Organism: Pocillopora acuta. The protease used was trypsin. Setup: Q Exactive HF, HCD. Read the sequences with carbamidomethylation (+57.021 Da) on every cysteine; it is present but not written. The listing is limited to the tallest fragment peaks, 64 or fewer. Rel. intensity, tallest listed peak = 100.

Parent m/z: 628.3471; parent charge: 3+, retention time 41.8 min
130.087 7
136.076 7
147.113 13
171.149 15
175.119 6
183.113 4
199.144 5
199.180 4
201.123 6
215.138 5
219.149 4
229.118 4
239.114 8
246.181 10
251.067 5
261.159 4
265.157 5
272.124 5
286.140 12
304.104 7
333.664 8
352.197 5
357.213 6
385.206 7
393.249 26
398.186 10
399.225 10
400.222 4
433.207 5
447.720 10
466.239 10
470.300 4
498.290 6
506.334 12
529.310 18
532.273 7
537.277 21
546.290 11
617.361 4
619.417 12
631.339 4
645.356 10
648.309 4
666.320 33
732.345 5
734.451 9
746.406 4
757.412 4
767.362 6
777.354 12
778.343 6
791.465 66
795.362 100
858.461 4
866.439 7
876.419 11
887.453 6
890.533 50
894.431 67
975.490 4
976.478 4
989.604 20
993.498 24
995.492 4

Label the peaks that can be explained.
  147.113 y1+
  246.181 y2+
  393.249 y3+
  506.334 y4+
  619.417 y5+
  734.451 y6+
  791.465 y7+
  890.533 y8+
  989.604 y9+
  239.114 b2+
  352.197 b3+
  466.239 b4+
  537.277 b5+
  666.320 b6+
  333.664 b6++
  795.362 b7+
  398.186 b7++
  894.431 b8+
  447.720 b8++
  993.498 b9+
  130.087 y1-NH3+
  757.412 y14-H2O++
  648.309 b6-H2O+
  777.354 b7-H2O+
  778.343 b7-NH3+
  876.419 b8-H2O+
  975.490 b9-H2O+
  976.478 b9-NH3+
  767.362 a7+
  866.439 a8+
  171.149 int. VV-CO
  199.144 int. VV
  201.123 int. EV-CO
  215.138 int. TI
  229.118 int. EV
  261.159 int. IF
  272.124 int. VGD
  286.140 int. GDI
  385.206 int. VGDI
  399.225 int. GDII

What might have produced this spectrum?
* HTINAEEVVVGDIIFVK, 99%

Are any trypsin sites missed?
No missed sites.

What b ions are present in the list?
b2, b3, b4, b5, b6, b7, b8 and b9.

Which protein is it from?
Sodium/potassium-transporting ATPase subunit alpha (pdam_00019732, A0A3M6TW19, Pocillopora damicornis), residues 219 to 235; number of other genes with the same peptide: 1.

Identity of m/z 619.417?
m/z 619.417 represents y5+, namely the last 5 residues (IIFVK), charge 1+.